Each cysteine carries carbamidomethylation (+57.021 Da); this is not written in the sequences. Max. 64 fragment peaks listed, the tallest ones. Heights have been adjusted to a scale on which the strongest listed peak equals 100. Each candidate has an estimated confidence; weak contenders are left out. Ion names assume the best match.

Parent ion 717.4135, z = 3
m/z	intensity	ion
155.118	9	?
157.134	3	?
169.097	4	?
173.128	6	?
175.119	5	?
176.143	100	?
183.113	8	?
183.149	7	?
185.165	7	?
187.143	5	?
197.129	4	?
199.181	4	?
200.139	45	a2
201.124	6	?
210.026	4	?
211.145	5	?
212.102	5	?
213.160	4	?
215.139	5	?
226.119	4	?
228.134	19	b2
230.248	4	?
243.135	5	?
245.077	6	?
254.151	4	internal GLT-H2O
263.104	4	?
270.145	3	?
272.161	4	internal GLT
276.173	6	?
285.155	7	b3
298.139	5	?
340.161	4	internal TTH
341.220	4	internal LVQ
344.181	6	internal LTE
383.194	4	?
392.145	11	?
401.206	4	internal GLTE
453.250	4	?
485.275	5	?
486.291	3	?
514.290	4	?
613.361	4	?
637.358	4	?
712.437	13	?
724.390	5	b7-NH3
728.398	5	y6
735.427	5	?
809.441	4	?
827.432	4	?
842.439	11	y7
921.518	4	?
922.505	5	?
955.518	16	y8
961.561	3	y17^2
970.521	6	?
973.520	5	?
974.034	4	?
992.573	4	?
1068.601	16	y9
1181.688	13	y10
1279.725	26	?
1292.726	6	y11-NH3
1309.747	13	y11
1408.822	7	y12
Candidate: NIGLTELVQIIINTTHLEK at M+1 (prob. 90%)
Modifications: none
Formula: C96H165N25O30
Calculated monoisotopic mass: 2148.2154 Da
Intensity explained: 35%
Backbone bonds with an ion: 9 of 18
Source protein: Exocyst complex component 6B (EXOC6B, Q9Y2D4)
Position in protein: 550-568
Taxon: Homo sapiens
Order not fixed by the main ion series: N1-I2, L4-L7, T14-K19

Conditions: The analysed material came from Homo sapiens. Sample details: material: lung tissue; clinical group: lung adenocarcinoma tumor; method: nanoLC-MS/MS, Q Exactive Plus, data-dependent, label-free. Peptides were produced with trypsin as the protease. Frag. method: HCD.